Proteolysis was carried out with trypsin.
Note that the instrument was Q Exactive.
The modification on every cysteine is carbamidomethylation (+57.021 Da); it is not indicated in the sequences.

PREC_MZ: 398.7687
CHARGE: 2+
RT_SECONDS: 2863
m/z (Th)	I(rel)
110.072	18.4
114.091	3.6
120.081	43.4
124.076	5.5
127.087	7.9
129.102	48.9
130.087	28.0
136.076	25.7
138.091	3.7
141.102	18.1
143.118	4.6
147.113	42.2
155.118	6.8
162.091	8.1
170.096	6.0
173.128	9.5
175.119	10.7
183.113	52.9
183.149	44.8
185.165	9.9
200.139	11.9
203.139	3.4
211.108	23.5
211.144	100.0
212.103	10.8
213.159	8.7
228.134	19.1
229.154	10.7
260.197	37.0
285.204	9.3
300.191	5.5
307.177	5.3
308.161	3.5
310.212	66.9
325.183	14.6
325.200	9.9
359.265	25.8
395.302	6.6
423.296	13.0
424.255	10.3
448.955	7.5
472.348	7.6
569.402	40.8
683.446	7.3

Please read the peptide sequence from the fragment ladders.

A precursor at m/z 398.7687 with charge 2+ means a neutral mass of 795.523 Da.

y-ion ladder, read starting at the C-terminus, from H2O plus a proton (19.018):
y1 147.113: +128.095 = K
y2 260.197: +113.084 = L/I
y3 359.265: +99.068 = V
y4 472.348: +113.083 = L/I
y5 569.402: +97.054 = P
y6 683.446: +114.044 = N
Going from the last y ion to the whole peptide (MH+): 113.08 = L/I

Stepping through the b ions from the N-terminus, beginning from a proton (1.007):
b2 228.134: +227.127 = a gap that could be A + R, or L/I + N, or Q + V
b3 325.183: +97.049 = P

The spectrum is assigned to INPLVLK, calculated mass 795.522 Da. These steps cannot tell L from I.

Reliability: confident
Fragment matches:
129.102 → y1-H2O
130.087 → y1-NH3
147.113 → y1
200.139 → a2
211.108 → b2-NH3
228.134 → b2
260.197 → y2
285.204 → y5²⁺
307.177 → b3-H2O
308.161 → b3-NH3
310.212 → internal PLV
325.183 → b3
359.265 → y3
423.296 → internal PLVL
424.255 → internal NPLV
472.348 → y4
569.402 → y5
683.446 → y6